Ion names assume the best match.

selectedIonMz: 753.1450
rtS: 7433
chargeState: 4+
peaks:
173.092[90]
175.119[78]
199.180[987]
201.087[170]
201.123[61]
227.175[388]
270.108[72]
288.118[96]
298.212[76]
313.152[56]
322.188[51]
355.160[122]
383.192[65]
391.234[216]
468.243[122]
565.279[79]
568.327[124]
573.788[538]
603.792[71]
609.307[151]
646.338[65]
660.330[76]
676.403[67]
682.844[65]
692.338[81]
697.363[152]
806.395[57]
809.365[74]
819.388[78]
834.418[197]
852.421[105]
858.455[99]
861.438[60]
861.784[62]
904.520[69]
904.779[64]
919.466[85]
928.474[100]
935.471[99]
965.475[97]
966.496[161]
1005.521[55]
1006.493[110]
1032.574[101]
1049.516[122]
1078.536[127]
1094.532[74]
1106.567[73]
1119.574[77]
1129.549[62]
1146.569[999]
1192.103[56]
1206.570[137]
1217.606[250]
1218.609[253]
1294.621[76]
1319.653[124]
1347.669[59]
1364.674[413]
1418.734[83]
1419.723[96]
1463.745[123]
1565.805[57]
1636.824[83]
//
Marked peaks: 173.092 = int. AE-CO; 175.119 = y1; 199.180 = a2; 201.087 = int. AE; 201.123 = int. SL; 227.175 = b2; 270.108 = int. AES-H2O; 288.118 = int. AES; 298.212 = b3; 313.152 = int. PNT; 322.188 = y2; 468.243 = y7²⁺; 565.279 = y9-NH3²⁺; 568.327 = y4; 573.788 = y9²⁺; 609.307 = y10²⁺; 682.844 = y11²⁺; 697.363 = y5; 834.418 = y6; 861.784 = y22³⁺; 904.779 = y23³⁺; 928.474 = y24³⁺; 935.471 = y7; 966.496 = y16²⁺; 1049.516 = y8; 1078.536 = y18²⁺; 1129.549 = y9-NH3; 1146.569 = y9; 1192.103 = y20²⁺; 1217.606 = y10; 1218.609 = y10 isotope; 1347.669 = y11-NH3; 1364.674 = y11; 1463.745 = y12
Candidates, best first:
1) LIAESLNLSHPEQ(deam)IVFAPNTHEFVFR	likely
2) LIAESLN(deam)LSHPEQIVFAPNTHEFVFR	long shot
Source protein: Aminotransferase class V domain-containing protein (Bd3055, Q6MIU3); Residues: 64-89; Organism: Bdellovibrio bacteriovorus

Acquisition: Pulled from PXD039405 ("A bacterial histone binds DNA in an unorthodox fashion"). Enzyme used for proteolysis: trypsin. Fragmentation | HCD.